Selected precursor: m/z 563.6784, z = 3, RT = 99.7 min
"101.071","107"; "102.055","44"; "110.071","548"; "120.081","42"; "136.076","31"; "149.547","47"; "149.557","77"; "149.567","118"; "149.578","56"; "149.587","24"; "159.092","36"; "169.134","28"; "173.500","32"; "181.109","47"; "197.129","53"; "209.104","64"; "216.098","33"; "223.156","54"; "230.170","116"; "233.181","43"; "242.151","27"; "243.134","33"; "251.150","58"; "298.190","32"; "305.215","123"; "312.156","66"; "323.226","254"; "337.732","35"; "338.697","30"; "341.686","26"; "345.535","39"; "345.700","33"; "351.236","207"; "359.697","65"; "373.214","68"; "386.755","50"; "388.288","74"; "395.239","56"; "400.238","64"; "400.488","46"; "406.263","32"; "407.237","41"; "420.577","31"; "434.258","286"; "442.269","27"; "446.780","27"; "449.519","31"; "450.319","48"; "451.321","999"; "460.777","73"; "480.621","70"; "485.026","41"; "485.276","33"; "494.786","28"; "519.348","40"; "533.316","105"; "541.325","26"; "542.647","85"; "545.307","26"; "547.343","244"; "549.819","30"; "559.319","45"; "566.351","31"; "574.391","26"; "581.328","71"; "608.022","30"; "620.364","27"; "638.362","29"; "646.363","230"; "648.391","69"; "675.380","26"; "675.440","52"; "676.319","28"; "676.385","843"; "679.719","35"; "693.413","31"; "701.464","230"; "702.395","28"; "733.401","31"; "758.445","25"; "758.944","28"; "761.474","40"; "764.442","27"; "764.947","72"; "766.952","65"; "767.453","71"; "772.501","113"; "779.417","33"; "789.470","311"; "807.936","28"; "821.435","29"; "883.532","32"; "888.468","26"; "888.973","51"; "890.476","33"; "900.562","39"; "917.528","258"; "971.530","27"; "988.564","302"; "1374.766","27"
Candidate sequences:
* [TMTpro]-EIEIQAHLK[TMTpro] [0.99]
Elemental formula: C64[13C]14H131N15[15N]4O21
Monoisotopic mass: 1688.0118 Da
Explained intensity: 59%
Protein's organism: Mus musculus
What each peak is: Imm-Q 101.071; Imm-E 102.055; Imm-H 110.071; int AH-28 181.109; int AH 209.104; int HL-28 223.156; int IQ 242.151; int IE 243.134; int HL 251.150; cleaved tag 305.215; y3^2 351.236; y4^2 386.755; a1 406.263; b1 434.258; y5-17^2 442.269; y1 451.321; a2 519.348; b2 547.343; a3 648.391; b3 676.385; y3 701.464; a4 761.474; y4 772.501; b4 789.470; y5-17 883.532; y5 900.562; b5 917.528; b6 988.564

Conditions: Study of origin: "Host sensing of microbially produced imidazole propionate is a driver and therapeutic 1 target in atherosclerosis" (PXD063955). Taxon: Mus musculus. Proteins were cut into peptides with trypsin. Note that the data were acquired on Orbitrap Fusion with HCD fragmentation.